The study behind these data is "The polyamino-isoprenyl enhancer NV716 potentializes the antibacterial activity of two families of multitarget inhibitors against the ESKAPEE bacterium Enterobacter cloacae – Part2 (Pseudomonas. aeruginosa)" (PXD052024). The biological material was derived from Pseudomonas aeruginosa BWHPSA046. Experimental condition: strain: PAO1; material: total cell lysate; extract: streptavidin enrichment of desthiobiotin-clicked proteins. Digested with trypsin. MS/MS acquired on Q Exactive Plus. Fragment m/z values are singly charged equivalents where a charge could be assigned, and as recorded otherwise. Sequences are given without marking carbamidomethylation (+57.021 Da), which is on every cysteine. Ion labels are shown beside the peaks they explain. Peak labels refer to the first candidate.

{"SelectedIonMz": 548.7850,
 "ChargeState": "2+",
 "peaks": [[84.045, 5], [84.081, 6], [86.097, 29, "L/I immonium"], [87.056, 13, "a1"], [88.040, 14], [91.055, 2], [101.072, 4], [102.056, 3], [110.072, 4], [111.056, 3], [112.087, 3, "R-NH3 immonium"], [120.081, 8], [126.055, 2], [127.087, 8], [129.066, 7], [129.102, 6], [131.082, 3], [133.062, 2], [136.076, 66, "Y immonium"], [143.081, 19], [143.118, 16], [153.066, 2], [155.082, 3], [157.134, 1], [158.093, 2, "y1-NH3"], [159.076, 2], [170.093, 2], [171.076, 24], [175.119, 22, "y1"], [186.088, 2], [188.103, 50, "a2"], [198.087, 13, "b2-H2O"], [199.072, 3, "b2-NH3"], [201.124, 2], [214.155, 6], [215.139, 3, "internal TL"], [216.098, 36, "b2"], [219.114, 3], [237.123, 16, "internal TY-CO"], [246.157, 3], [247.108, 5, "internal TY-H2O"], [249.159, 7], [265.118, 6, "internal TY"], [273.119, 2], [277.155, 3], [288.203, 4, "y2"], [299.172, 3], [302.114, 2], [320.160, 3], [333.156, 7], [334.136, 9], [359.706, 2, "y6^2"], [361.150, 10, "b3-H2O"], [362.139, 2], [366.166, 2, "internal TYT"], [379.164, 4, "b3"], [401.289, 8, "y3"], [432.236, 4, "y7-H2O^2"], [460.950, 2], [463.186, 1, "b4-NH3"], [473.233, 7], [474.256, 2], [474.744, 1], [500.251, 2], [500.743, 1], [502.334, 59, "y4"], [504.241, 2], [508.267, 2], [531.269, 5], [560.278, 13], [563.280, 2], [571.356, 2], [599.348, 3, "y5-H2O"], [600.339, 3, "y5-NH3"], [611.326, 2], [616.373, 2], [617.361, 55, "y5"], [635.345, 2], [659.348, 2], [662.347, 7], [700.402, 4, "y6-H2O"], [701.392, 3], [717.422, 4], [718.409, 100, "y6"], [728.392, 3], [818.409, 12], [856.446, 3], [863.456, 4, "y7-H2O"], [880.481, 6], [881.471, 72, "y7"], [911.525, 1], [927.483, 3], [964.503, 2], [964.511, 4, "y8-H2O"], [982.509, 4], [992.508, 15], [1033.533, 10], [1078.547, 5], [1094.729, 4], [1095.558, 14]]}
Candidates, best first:
  NTYTN[Deamidated]TLLR | 0.99
PTMs: deamidation on N5
Elemental formula: C47H77N13O17
Monoisotopic mass: 1095.5560 Da
Intensity explained: 64%
Cleavages seen: 7 of 8
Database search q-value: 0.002
From protein: Arginine deiminase (arcA, P13981)
Residues: 375-383
Neutral mass: 1095.555 Da
Order taken from the database: N1-T2